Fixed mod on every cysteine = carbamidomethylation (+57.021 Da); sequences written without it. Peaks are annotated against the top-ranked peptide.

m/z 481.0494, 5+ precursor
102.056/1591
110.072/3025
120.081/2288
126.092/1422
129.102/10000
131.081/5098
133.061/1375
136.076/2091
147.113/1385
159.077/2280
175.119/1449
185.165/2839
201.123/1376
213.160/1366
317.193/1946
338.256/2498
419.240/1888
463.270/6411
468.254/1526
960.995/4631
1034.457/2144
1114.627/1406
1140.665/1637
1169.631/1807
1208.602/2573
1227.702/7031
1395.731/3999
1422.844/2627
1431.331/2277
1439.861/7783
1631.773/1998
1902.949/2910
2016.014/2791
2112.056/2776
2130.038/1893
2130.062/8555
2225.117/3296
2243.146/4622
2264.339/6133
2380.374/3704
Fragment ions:
  102.056 E immonium
  110.072 H immonium
  120.081 F immonium
  126.092 y(3)(3+)
  129.102 y(1)-H2O
  131.081 a(2)
  147.113 y(1)
  159.077 b(2)
  1169.631 y(10)
  1395.731 y(12)
  2016.014 y(17)
  2112.056 y(18)-H2O
  2130.062 y(18)
  2225.117 y(19)-H2O
  2243.146 y(19)
Best candidate: SALNFRETSPEQRGSEVHTKK
Estimated confidence: 90%
Monoisotopic mass: 2400.2146 Da
Bond coverage: 7 of 20
Protein: Desmin (Des, P31001)
Position in protein: 423-443
Precursor neutral mass: 2400.211 Da

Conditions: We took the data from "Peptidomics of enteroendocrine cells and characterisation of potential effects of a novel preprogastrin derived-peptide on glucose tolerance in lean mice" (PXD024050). Sample organism: Mus musculus. The analysis was done without digesting the sample with a protease. Tandem mass spectra were obtained on Q Exactive.